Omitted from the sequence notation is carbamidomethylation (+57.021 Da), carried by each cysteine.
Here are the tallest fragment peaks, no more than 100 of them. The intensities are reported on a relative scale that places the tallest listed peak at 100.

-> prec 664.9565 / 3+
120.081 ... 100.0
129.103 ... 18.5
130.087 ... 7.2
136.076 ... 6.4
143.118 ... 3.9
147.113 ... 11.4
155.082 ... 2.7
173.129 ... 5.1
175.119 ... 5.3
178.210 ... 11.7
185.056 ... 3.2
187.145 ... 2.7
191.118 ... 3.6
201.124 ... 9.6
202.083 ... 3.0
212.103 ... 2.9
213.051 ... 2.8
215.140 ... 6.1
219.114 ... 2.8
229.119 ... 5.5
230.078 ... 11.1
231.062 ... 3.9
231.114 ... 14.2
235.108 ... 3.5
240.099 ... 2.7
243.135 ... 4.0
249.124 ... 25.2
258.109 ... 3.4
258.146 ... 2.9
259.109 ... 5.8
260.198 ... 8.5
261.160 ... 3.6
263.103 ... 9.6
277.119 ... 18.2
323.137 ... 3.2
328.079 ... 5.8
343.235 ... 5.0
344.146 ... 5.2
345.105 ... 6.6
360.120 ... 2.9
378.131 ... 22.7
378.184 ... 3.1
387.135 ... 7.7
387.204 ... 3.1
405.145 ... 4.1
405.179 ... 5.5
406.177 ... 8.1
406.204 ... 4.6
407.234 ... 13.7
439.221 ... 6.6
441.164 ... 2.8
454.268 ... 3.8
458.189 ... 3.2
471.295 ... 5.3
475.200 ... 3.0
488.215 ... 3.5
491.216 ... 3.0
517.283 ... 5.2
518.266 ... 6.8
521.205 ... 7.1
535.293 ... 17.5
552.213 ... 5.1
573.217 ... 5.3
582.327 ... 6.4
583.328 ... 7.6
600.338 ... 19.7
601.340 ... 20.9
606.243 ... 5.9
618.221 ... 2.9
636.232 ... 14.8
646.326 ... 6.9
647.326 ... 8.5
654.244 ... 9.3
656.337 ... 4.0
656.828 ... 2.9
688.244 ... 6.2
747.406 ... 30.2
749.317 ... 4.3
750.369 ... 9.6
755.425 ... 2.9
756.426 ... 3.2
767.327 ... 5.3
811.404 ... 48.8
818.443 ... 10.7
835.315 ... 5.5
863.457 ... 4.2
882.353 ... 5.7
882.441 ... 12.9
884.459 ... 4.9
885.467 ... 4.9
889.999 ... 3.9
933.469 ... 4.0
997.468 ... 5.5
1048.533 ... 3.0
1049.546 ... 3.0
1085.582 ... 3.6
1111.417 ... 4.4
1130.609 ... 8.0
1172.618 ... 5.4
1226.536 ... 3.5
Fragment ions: 120.081 -> imm(F), 129.103 -> y1-H2O, 130.087 -> y1-NH3, 147.113 -> y1, 191.118 -> internal AF-CO, 201.124 -> internal DL-CO, 202.083 -> internal DN-CO, 219.114 -> internal AF, 229.119 -> internal DL, 230.078 -> internal DN, 231.062 -> internal DD, 235.108 -> internal FD-CO, 240.099 -> internal EQ-H2O, 249.124 -> a2, 258.109 -> internal EQ, 259.109 -> b2-H2O, 260.198 -> y2, 263.103 -> internal FD, 277.119 -> b2, 343.235 -> y3-CH4SO, 344.146 -> internal DDL, 345.105 -> internal DND, 378.131 -> internal FDD, 387.135 -> internal EQM[Oxidation]-H2O, 405.145 -> internal EQM[Oxidation], 405.179 -> internal FEQ, 406.177 -> b3-H2O, 406.204 -> y6(2+), 407.234 -> y3, 458.189 -> internal DLDN, 471.295 -> y4-CH4SO, 491.216 -> internal FDDL, 517.283 -> y4-H2O, 518.266 -> y4-NH3, 521.205 -> b4-H2O, 535.293 -> y4, 552.213 -> internal FEQM[Oxidation], 600.338 -> y5-CH4SO, 636.232 -> b5-H2O, 646.326 -> y5-H2O, 654.244 -> b5, 747.406 -> y6-CH4SO, 749.317 -> b6-H2O, 767.327 -> b6, 811.404 -> y6, 818.443 -> y7-CH4SO, 882.353 -> b7, 882.441 -> y7, 933.469 -> y8-CH4SO, 997.468 -> y8, 1111.417 -> b9, 1226.536 -> y10
Suggested sequence: EFFDDLDNDAFEQM[Oxidation]IK, 0.99
PTMs: oxidation on M14
Calculated mass: 1991.8459 Da
Bond coverage: 11 of 15
Neutral mass: 1991.848 Da

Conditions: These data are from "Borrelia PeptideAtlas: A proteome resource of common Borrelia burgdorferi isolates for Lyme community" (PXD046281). This one is from Borreliella burgdorferi. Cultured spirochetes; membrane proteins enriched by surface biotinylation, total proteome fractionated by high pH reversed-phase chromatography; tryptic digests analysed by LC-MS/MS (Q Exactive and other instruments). The sample: run type: fraction series; strain: B31-5A4; extract: total proteome, high pH reversed-phase fractionation; fraction: fraction 12.